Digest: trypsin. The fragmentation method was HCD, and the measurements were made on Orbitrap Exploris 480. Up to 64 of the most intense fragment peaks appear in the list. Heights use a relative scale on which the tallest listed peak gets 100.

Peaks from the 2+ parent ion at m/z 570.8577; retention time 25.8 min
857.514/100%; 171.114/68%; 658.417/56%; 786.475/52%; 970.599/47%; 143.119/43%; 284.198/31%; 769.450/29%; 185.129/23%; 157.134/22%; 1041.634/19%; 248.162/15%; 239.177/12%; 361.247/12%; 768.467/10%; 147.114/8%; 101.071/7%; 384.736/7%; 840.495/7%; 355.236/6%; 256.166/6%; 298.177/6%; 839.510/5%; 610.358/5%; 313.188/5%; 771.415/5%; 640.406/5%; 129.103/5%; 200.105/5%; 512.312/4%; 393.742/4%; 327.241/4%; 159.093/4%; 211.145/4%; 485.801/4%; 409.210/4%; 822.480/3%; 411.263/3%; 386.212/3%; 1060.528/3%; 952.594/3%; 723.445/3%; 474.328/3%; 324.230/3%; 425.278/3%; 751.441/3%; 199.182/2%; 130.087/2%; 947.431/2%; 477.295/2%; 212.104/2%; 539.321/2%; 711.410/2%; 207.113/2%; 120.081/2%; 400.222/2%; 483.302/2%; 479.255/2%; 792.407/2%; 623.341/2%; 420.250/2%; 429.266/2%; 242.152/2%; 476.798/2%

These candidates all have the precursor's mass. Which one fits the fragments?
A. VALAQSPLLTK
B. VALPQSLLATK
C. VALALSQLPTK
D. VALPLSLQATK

A, that is, VALAQSPLLTK.

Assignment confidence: 99%
Assigned peaks:
imm. Q	101.071
y1-H2O+	129.103
y1-NH3+	130.087
a2+	143.119
y1+	147.114
AL-CO internal	157.134
b2+	171.114
AL internal	185.129
AQ internal	200.105
PL internal	211.145
y2+	248.162
ALA internal	256.166
b3+	284.198
SPL internal	298.177
LAQ internal	313.188
PLL internal	324.230
a4+	327.241
b4+	355.236
y3+	361.247
y7-H2O++	384.736
y7++	393.742
LAQS internal	400.222
SPLL internal	411.263
PLLT internal	425.278
y4+	474.328
y9-H2O++	476.798
y9++	485.801
y10-H2O++	512.312
y6-H2O+	640.406
y6+	658.417
y7-H2O+	768.467
y7-NH3+	769.450
y7+	786.475
y8-H2O+	839.510
y8-NH3+	840.495
y8+	857.514
y9-H2O+	952.594
y9+	970.599
y10+	1041.634